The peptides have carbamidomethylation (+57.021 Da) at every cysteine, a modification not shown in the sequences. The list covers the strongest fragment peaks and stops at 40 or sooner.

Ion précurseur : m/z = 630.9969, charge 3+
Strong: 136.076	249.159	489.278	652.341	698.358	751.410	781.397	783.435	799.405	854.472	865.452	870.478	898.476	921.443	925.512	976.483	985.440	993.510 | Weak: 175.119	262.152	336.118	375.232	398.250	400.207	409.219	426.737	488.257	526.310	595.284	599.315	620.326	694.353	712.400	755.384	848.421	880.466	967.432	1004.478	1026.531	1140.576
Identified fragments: 175.119 [y1 +R]; 262.152 [y2 +S]; 375.232 [y3 +I]; 489.278 [y4 +N]; 652.341 [y5 +Y]; 751.410 [y6 +V]; 865.452 [y7 +N]; 993.510 [y8 +Q]; 398.250 [b3 +RLQ]; 526.310 [b4 +Q]; 698.358 [b6 +GD]; 799.405 [b7 +T]; 400.207 [b7^2]; 898.476 [b8 +V]; 1026.531 [b9 +Q]; 1140.576 [b10 +N]; 620.326 [b11^2 +V]; 848.421 [y7-17]; 976.483 [y8-17]; 488.257 [y8-18^2]; 781.397 [b7-18]; 880.466 [b8-18]; 870.478 [a8]; 136.076 [Y immonium]
Rank 1: RLQQGDTVQNVYNISR 99%
Modifications: none; Calculated monoisotopic mass: 1889.9708 Da; Precursor mass error: -1.0 ppm; Backbone bonds with an ion: 12 of 15; From protein: Beige protein homolog 1 (SMACR_01350, A0A8S8ZYA7); Location: 1822-1837; Species: Sordaria macrospora
Further peaks fit a co-eluting peptide: GDYAAAISHLDK/2 at m/z 630.81, with 336.118 [b3]; 599.315 [y5]; 712.400 [y6]; 783.435 [y7]; 854.472 [y8]; 925.512 [y9]

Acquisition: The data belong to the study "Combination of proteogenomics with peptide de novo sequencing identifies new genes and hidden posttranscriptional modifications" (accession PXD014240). Source organism: Sordaria macrospora. Experimental condition: strain: R19027 (wild type); genotype: wild type; genome: PRJNA391581; material: mycelium; time: 7 days; medium: BMM liquid medium; method: trypsin digestion, pH 8. Proteins were subjected to digestion with trypsin.